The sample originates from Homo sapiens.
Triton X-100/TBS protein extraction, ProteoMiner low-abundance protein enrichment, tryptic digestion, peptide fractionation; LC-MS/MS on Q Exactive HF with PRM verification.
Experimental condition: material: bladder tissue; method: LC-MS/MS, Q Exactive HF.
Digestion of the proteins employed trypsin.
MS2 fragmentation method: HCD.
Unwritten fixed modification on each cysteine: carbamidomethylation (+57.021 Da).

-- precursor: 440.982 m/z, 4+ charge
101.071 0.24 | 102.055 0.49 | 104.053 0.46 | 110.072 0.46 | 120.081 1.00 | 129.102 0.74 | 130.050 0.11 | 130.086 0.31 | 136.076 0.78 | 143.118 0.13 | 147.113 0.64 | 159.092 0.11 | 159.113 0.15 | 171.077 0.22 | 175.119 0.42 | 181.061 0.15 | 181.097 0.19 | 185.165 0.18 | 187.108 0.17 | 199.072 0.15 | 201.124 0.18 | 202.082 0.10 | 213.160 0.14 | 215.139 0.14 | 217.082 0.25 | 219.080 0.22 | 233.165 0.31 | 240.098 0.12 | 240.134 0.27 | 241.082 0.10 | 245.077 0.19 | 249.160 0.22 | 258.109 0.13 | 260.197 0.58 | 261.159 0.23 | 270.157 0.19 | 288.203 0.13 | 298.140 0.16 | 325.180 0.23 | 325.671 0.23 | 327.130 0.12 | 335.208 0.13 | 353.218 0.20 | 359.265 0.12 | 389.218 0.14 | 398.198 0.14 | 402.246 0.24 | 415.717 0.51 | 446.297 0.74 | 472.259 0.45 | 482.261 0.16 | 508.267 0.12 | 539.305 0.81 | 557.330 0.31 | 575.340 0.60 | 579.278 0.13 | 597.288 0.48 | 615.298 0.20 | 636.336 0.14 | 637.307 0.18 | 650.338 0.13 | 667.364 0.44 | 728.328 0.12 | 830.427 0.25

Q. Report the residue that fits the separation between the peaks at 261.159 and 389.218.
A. That is a gap of 128.059, so it matches glutamine (Q) (residue mass 128.059).

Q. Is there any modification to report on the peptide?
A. None.

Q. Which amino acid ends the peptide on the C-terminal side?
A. Arginine (R)

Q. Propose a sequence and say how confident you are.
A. FLQESNVLYQHNLR [99%]

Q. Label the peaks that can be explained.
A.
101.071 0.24 immonium Q | 102.055 0.49 immonium E | 104.053 0.46 ? | 110.072 0.46 immonium H | 120.081 1.00 immonium F | 129.102 0.74 ? | 130.050 0.11 ? | 130.086 0.31 ? | 136.076 0.78 immonium Y | 143.118 0.13 ? | 147.113 0.64 ? | 159.092 0.11 ? | 159.113 0.15 ? | 171.077 0.22 ? | 175.119 0.42 y1 | 181.061 0.15 ? | 181.097 0.19 ? | 185.165 0.18 ? | 187.108 0.17 ? | 199.072 0.15 ? | 201.124 0.18 ? | 202.082 0.10 ? | 213.160 0.14 ? | 215.139 0.14 ? | 217.082 0.25 ? | 219.080 0.22 ? | 233.165 0.31 a2 | 240.098 0.12 ? | 240.134 0.27 ? | 241.082 0.10 ? | 245.077 0.19 ? | 249.160 0.22 ? | 258.109 0.13 ? | 260.197 0.58 ? | 261.159 0.23 b2 | 270.157 0.19 y4++ | 288.203 0.13 y2 | 298.140 0.16 ? | 325.180 0.23 ? | 325.671 0.23 y5-NH3++ | 327.130 0.12 ? | 335.208 0.13 ? | 353.218 0.20 ? | 359.265 0.12 ? | 389.218 0.14 b3 | 398.198 0.14 ? | 402.246 0.24 y3 | 415.717 0.51 y6++ | 446.297 0.74 ? | 472.259 0.45 y7++ | 482.261 0.16 ? | 508.267 0.12 ? | 539.305 0.81 y4 | 557.330 0.31 ? | 575.340 0.60 ? | 579.278 0.13 ? | 597.288 0.48 ? | 615.298 0.20 ? | 636.336 0.14 ? | 637.307 0.18 ? | 650.338 0.13 y5-NH3 | 667.364 0.44 y5 | 728.328 0.12 ? | 830.427 0.25 y6